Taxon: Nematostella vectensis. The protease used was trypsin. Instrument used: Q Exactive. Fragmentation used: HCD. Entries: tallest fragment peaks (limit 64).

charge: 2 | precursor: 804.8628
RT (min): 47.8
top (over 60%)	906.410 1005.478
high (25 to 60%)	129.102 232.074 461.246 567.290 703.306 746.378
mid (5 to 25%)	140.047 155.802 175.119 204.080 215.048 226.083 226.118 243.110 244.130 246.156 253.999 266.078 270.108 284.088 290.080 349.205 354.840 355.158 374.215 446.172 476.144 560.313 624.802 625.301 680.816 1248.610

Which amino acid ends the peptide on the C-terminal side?
The residue is arginine (R).

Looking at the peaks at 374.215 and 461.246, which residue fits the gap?
Spacing 87.031 -> serine (S), residue mass 87.032.

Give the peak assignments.
y1 +R: 175.119
y2 +A: 246.156
y4 +GA: 374.215
y5 +S: 461.246
y6 +V: 560.313
y7 +E[+57.0215]: 746.378
y8 +C[+57.0215]: 906.410
y9 +V: 1005.478
y10++ +K: 567.290
y11 +D: 1248.610
y11++: 624.802
b2 +AC[+57.0215]: 232.074
b4 +ED: 476.144
b6 +KV: 703.306
y12-NH3++: 680.816
a2: 204.080
internal DK: 244.130
internal C[+57.0215]E: 290.080
internal VC[+57.0215]E[+57.0215]: 446.172
y11++ M+1: 625.301

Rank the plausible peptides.
AC[+57.0215]EDKVC[+57.0215]E[+57.0215]VSGAAR, strong, 90%

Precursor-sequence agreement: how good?
Theoretical m/z = 804.8589, thus error = +4.9 ppm.

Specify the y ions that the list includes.
y1, y2, y4, y5, y6, y7, y8, y9, y10 and y11.

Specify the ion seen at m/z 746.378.
You are looking at y7 at m/z 746.378, which corresponds to the last 7 residues (EVSGAAR), charge 1+.

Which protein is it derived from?
Vitellogenin (NEMVEDRAFT_v1g205229, A7S177), residues 1398 to 1411.